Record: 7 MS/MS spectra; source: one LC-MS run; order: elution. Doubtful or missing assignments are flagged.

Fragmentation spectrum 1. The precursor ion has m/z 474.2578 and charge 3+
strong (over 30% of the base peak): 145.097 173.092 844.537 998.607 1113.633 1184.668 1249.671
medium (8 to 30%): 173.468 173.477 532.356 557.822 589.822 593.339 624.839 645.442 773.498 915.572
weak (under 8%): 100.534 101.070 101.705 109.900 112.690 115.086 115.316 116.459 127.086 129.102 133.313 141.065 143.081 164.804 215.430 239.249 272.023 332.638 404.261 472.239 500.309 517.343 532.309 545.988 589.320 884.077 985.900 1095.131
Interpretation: TAADM(ox)AAQITKRK - almost certain
Modified residues: oxidation on M5
Chemical formula: C58H105N19O20S
Share of listed intensity explained: 62%
Backbone bonds with an ion: 7 of 12
Order taken from the database: T1-A2, D4-M5, T10-K13
Marked peaks: y4 (532.356), y5 (645.442), y6 (773.498), y7 (844.537), y8 (915.572), y10^2+ (589.320), y11^2+ (624.839), b2 (173.092), y1-H2O (129.102), y9-CH4SO (998.607), y10-CH4SO (1113.633), y11-CH4SO (1184.668), a2 (145.097), imm(Q) (101.070)

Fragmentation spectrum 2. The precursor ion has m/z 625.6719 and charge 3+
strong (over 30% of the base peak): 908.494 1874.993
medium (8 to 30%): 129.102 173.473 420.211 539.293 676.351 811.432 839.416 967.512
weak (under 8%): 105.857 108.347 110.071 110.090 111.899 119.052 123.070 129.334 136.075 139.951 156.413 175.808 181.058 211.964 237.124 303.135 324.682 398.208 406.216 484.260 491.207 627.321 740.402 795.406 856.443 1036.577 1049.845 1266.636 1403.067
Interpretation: LPRGDHYKPAISHRDL - highly likely
Modified residues: none
Chemical formula: C83H131N27O23
Share of listed intensity explained: 66%
Backbone bonds with an ion: 6 of 15
Order taken from the database: L1-D5, P9-A10, S12-L16
Marked peaks: y5 (627.321), y6 (740.402), y8 (908.494), b5 (539.293), b6 (676.351), b7 (839.416), b7^2+ (420.211), b8 (967.512), b8^2+ (484.260), parent (1874.993), imm(H) (110.071), imm(Y) (136.075)

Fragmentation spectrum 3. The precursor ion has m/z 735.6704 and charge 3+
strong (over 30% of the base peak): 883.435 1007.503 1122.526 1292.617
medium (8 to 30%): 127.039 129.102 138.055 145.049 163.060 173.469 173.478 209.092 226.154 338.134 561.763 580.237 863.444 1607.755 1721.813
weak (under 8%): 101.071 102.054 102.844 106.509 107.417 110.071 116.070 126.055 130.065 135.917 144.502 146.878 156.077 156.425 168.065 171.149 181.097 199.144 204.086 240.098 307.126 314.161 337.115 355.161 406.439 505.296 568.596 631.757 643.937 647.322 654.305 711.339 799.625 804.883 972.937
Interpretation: EPEQNWEAVDGSQTETEKK - highly likely
Modified residues: none
Chemical formula: C92H141N25O38
Share of listed intensity explained: 54%
Backbone bonds with an ion: 8 of 18
Order taken from the database: E1-Q4, A8-V9, G11-S12, Q13-E15, T16-K19
Marked peaks: y4 (505.296), y7 (863.444), y9 (1007.503), y10 (1122.526), y10^2+ (561.763), y12 (1292.617), y13^2+ (711.339), y14 (1607.755), y15 (1721.813), y1-H2O (129.102), b2-H2O (209.092), b3-H2O (338.134), b5-H2O (580.237), a1 (102.054), internal-PEQ (355.161), imm(Q) (101.071)

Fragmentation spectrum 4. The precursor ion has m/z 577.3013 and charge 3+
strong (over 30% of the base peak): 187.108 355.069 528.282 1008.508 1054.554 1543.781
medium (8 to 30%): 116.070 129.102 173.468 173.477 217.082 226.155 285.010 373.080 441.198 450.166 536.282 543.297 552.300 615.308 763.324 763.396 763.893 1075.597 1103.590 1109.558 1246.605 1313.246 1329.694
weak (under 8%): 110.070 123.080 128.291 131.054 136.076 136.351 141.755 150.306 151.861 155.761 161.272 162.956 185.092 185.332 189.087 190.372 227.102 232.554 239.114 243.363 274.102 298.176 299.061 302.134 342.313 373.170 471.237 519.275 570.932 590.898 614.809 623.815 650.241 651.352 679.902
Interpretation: SPIHTPQRSVPEVDPA - highly likely
Modified residues: none
Chemical formula: C75H120N22O25
Share of listed intensity explained: 32%
Backbone bonds with an ion: 7 of 15
Order taken from the database: S1-P2, H4-T5, P6-V10, P11-E12, P15-A16
Marked peaks: y2 (187.108), y3 (302.134), b2 (185.092), b3 (298.176), b5 (536.282), b10 (1103.590), b10^2+ (552.300), b12 (1329.694), b14 (1543.781), b10-H2O^2+ (543.297), b14-H2O^2+ (763.396), a10 (1075.597), internal-PEVD (441.198), imm(H) (110.070)

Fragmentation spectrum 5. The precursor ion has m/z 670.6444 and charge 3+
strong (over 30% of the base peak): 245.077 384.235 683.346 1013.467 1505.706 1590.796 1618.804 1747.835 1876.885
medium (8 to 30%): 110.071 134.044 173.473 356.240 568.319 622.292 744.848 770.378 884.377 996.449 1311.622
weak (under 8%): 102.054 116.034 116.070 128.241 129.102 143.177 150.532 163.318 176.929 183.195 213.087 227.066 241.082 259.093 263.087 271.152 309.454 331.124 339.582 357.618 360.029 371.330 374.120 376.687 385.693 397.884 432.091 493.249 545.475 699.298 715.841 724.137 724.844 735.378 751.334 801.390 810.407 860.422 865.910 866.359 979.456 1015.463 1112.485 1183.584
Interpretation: RNLPSDSQDLGQHGLEED - almost certain
Modified residues: none
Chemical formula: C81H128N26O34
Share of listed intensity explained: 87%
Backbone bonds with an ion: 15 of 17
Order taken from the database: R1-N2, P4-S5
Marked peaks: y1 (134.044), y2 (263.087), y6 (699.298), y8 (884.377), y10 (1112.485), b2 (271.152), b3 (384.235), b5 (568.319), b6 (683.346), b7 (770.378), b7^2+ (385.693), b9 (1013.467), b11 (1183.584), b12 (1311.622), b13^2+ (724.844), b14 (1505.706), b15 (1618.804), b16 (1747.835), b17 (1876.885), y1-H2O (116.034), y2-H2O (245.077), y3-H2O (374.120), y8-H2O (866.359), y9-H2O (979.456), b7-H2O^2+ (376.687), b9-NH3 (996.449), b13-H2O^2+ (715.841), b14-NH3^2+ (744.848), b15-NH3^2+ (801.390), b16-NH3^2+ (865.910), a3 (356.240), a15 (1590.796), internal-EE-H2O (241.082), internal-EE (259.093), internal-DSQ (331.124), imm(E) (102.054), imm(H) (110.071)

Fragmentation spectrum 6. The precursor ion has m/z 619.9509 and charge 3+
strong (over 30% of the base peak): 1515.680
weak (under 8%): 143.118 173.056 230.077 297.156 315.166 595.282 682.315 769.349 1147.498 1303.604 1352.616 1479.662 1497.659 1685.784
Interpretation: GDGIPDRFSGSSSGAERY - highly likely
Modified residues: none
Chemical formula: C77H116N24O30
Share of listed intensity explained: 86%
Backbone bonds with an ion: 8 of 17
Order taken from the database: G1-D2, P5-D6, F8-S11, G14-Y18
Marked peaks: y5 (595.282), y6 (682.315), y7 (769.349), y11 (1147.498), y12 (1303.604), y14 (1515.680), y16 (1685.784), b2 (173.056), b3 (230.077), y14-H2O (1497.659)

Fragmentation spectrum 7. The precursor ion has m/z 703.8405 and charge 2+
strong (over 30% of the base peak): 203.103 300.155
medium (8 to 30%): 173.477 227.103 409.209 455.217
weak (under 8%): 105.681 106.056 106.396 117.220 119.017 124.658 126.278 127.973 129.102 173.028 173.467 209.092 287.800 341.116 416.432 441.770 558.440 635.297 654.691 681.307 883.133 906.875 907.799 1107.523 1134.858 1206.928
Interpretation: EPVTPEPEVEPPS - more likely than not
Marked peaks: y2 (203.103), y3 (300.155), b2 (227.103), b10 (1107.523), b2-H2O (209.092), b4-H2O (409.209), b6-H2O (635.297), internal-EPEV (455.217), internal-PEPEVE (681.307)

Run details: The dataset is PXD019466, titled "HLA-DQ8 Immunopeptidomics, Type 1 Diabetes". Organism of origin: Homo sapiens. Sample details: material: B lymphoblastoid cells (EBV-transformed), HLA-DQ8 immunopurified peptides; extract: anti-HLA-DQ immunoaffinity, acid elution. No protease was used to prepare these peptides. Spectra were acquired on Orbitrap Fusion.